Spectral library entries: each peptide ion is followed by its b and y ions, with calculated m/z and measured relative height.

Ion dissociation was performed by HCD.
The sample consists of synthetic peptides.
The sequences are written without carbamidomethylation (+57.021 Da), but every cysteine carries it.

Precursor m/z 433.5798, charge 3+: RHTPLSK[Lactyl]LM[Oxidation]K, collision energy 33
1. 147.113 -- 37 [y1]
2. 147.587 -- 33 [b2++]
3. 198.111 -- 35 [b3++]
4. 246.638 -- 6 [b4++]
5. 294.148 -- 44 [y2]
6. 294.167 -- 100 [b2]
7. 303.180 -- 8 [b5++]
8. 395.215 -- 69 [b3]
9. 407.232 -- 34 [y3]
10. 446.754 -- 8 [b7++]
11. 452.762 -- 8 [y7++]
12. 605.352 -- 9 [b5]
13. 607.348 -- 20 [y4]
14. 694.380 -- 48 [y5]
15. 807.464 -- 10 [y6]
16. 904.517 -- 7 [y7]

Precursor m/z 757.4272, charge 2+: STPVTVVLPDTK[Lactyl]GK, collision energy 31
1. 147.113 -- 14 [y1]
2. 189.087 -- 7 [b2]
3. 204.134 -- 5 [y2]
4. 286.140 -- 11 [b3]
5. 385.208 -- 7 [b4]
6. 404.250 -- 10 [y3]
7. 415.735 -- 1 [y7++]
8. 486.256 -- 12 [b5]
9. 505.298 -- 16 [y4]
10. 565.327 -- 1 [y10++]
11. 585.324 -- 3 [b6]
12. 620.325 -- 6 [y5]
13. 655.864 -- 1 [b12++]
14. 663.387 -- 7 [y12++]
15. 684.393 -- 3 [b7]
16. 713.911 -- 1 [y13++]
17. 717.378 -- 100 [y6]
18. 797.477 -- 2 [b8]
19. 830.462 -- 60 [y7]
20. 929.530 -- 51 [y8]
21. 1009.556 -- 1 [b10]
22. 1110.604 -- 1 [b11]
23. 1129.646 -- 40 [y10]
24. 1228.715 -- 3 [y11]
25. 1325.767 -- 3 [y12]

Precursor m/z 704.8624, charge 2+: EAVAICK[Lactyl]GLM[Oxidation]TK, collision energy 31
1. 147.113 -- 68 [y1]
2. 201.087 -- 100 [b2]
3. 248.160 -- 22 [y2]
4. 300.155 -- 84 [b3]
5. 371.193 -- 60 [b4]
6. 395.196 -- 19 [y3]
7. 422.715 -- 8 [b7++]
8. 484.277 -- 7 [b5]
9. 508.280 -- 34 [y4]
10. 565.301 -- 37 [y5]
11. 581.286 -- 3 [b10++]
12. 631.810 -- 7 [b11++]
13. 640.341 -- 14 [y11++]
14. 765.417 -- 34 [y6]
15. 925.448 -- 4 [y7]
16. 1109.569 -- 9 [y9]

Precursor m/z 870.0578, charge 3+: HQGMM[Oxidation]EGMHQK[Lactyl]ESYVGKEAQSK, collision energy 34
1. 147.113 -- 43 [y1]
2. 234.145 -- 87 [y2]
3. 266.125 -- 100 [b2]
4. 323.146 -- 28 [b3]
5. 362.203 -- 68 [y3]
6. 433.241 -- 85 [y4]
7. 454.187 -- 12 [b4]
8. 562.283 -- 89 [y5]

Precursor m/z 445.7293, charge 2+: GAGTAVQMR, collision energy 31
1. 129.066 -- 52 [b2]
2. 175.119 -- 70 [y1]
3. 186.087 -- 29 [b3]
4. 267.147 -- 6 [y4++]
5. 287.135 -- 6 [b4]
6. 302.665 -- 5 [y5++]
7. 306.159 -- 18 [y2]
8. 353.189 -- 5 [y6++]
9. 358.172 -- 9 [b5]
10. 417.219 -- 13 [y8++]
11. 434.218 -- 57 [y3]
12. 533.286 -- 69 [y4]
13. 604.324 -- 100 [y5]
14. 705.371 -- 20 [y6]
15. 762.393 -- 56 [y7]
16. 833.430 -- 1 [y8]

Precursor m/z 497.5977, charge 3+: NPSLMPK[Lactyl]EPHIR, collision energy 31
1. 175.119 -- 13 [y1]
2. 212.103 -- 13 [b2]
3. 261.661 -- 12 [y4++]
4. 288.203 -- 5 [y2]
5. 299.135 -- 2 [b3]
6. 326.182 -- 1 [y5++]
7. 412.219 -- 2 [b4]
8. 425.262 -- 4 [y3]
9. 426.240 -- 8 [y6++]
10. 474.767 -- 100 [y7++]
11. 522.315 -- 36 [y4]
12. 540.287 -- 15 [y8++]
13. 543.260 -- 3 [b5]
14. 596.829 -- 2 [y9++]
15. 602.295 -- 1 [b10++]
16. 640.312 -- 1 [b6]
17. 640.345 -- 1 [y10++]
18. 651.357 -- 18 [y5]
19. 658.837 -- 1 [b11++]
20. 688.871 -- 1 [y11++]
21. 851.473 -- 6 [y6]
22. 948.526 -- 23 [y7]
23. 1079.567 -- 2 [y8]
24. 1192.651 -- 1 [y9]
25. 1316.667 -- 1 [b11]

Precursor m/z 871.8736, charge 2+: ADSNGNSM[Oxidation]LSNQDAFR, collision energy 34
1. 175.119 -- 55 [y1]
2. 187.071 -- 15 [b2]
3. 274.103 -- 6 [b3]
4. 322.187 -- 17 [y2]
5. 393.224 -- 40 [y3]
6. 445.168 -- 10 [b5]
7. 508.251 -- 23 [y4]
8. 636.310 -- 14 [y5]
9. 750.353 -- 41 [y6]
10. 837.385 -- 100 [y7]
11. 950.469 -- 63 [y8]
12. 1097.504 -- 14 [y9]
13. 1184.536 -- 27 [y10]
14. 1298.579 -- 6 [y11]
15. 1355.601 -- 9 [y12]

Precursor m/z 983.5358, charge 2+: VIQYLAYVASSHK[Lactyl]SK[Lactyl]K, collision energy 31
1. 147.113 -- 14 [y1]
2. 213.160 -- 20 [b2]
3. 341.218 -- 100 [b3]
4. 347.229 -- 17 [y2]
5. 434.261 -- 4 [y3]
6. 504.282 -- 35 [b4]
7. 617.366 -- 21 [b5]
8. 634.377 -- 15 [y4]
9. 688.403 -- 6 [b6]
10. 771.436 -- 20 [y5]
11. 810.425 -- 2 [b14++]
12. 851.466 -- 7 [b7]
13. 858.468 -- 17 [y6]
14. 934.002 -- 5 [y15++]
15. 945.500 -- 28 [y7]
16. 1016.537 -- 71 [y8]
17. 1115.605 -- 47 [y9]
18. 1278.669 -- 49 [y10]
19. 1349.706 -- 56 [y11]
20. 1462.790 -- 21 [y12]
21. 1532.811 -- 1 [b13]
22. 1625.853 -- 7 [y13]
23. 1753.912 -- 5 [y14]

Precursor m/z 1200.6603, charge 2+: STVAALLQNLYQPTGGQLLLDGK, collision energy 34
1. 147.113 -- 20 [y1]
2. 204.134 -- 46 [y2]
3. 288.155 -- 24 [b3]
4. 319.161 -- 50 [y3]
5. 359.193 -- 17 [b4]
6. 430.230 -- 39 [b5]
7. 432.245 -- 33 [y4]
8. 543.314 -- 33 [b6]
9. 545.329 -- 25 [y5]
10. 658.413 -- 25 [y6]
11. 898.499 -- 21 [b9]
12. 900.515 -- 32 [y9]
13. 1098.615 -- 100 [y11]

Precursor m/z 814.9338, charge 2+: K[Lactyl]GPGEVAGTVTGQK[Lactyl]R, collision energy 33
1. 175.119 -- 12 [y1]
2. 258.145 -- 12 [b2]
3. 355.198 -- 13 [b3]
4. 375.235 -- 3 [y2]
5. 412.219 -- 10 [b4]
6. 541.262 -- 11 [b5]
7. 560.315 -- 16 [y4]
8. 640.330 -- 7 [b6]
9. 661.363 -- 26 [y5]
10. 686.365 -- 21 [y13++]
11. 711.367 -- 4 [b7]
12. 714.876 -- 3 [y14++]
13. 760.431 -- 18 [y6]
14. 861.479 -- 16 [y7]
15. 869.436 -- 2 [b9]
16. 918.500 -- 71 [y8]
17. 989.537 -- 100 [y9]
18. 1088.606 -- 51 [y10]
19. 1217.648 -- 17 [y11]
20. 1274.670 -- 15 [y12]
21. 1371.723 -- 18 [y13]
22. 1428.744 -- 11 [y14]

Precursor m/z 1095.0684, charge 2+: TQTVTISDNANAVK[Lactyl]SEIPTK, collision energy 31
1. 147.113 -- 29 [y1]
2. 230.114 -- 65 [b2]
3. 331.161 -- 19 [b3]
4. 345.213 -- 100 [y3]
5. 430.230 -- 9 [b4]
6. 458.297 -- 24 [y4]
7. 531.277 -- 13 [b5]
8. 587.340 -- 9 [y5]
9. 674.372 -- 26 [y6]
10. 773.391 -- 10 [y14++]
11. 874.488 -- 18 [y7]
12. 960.463 -- 2 [b9]
13. 973.556 -- 39 [y8]
14. 980.515 -- 2 [y18++]
15. 1031.500 -- 2 [b10]
16. 1158.636 -- 15 [y10]
17. 1229.674 -- 6 [y11]
18. 1343.717 -- 9 [y12]
19. 1458.743 -- 24 [y13]
20. 1545.776 -- 62 [y14]
21. 1658.859 -- 15 [y15]
22. 1759.907 -- 11 [y16]
23. 1858.976 -- 1 [y17]
24. 1960.023 -- 5 [y18]

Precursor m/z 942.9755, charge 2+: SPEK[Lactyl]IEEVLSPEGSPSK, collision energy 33
1. 147.113 -- 100 [y1]
2. 185.092 -- 25 [b2]
3. 331.198 -- 54 [y3]
4. 514.251 -- 37 [b4]
5. 701.346 -- 54 [y7]
6. 788.378 -- 36 [y8]
7. 1129.573 -- 32 [y11]
8. 1258.616 -- 51 [y12]
9. 1371.700 -- 32 [y13]

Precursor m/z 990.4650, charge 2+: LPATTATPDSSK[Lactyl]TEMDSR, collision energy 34
1. 175.119 -- 8 [y1]
2. 211.144 -- 12 [b2]
3. 262.151 -- 35 [y2]
4. 282.181 -- 8 [b3]
5. 383.229 -- 6 [b4]
6. 508.218 -- 5 [y4]
7. 555.314 -- 4 [b6]
8. 662.788 -- 4 [y11++]
9. 1025.457 -- 8 [y8]
10. 1112.489 -- 24 [y9]
11. 1227.516 -- 7 [y10]
12. 1324.568 -- 100 [y11]
13. 1425.616 -- 24 [y12]
14. 1496.653 -- 19 [y13]
15. 1597.701 -- 12 [y14]
16. 1698.749 -- 7 [y15]
17. 1769.786 -- 6 [y16]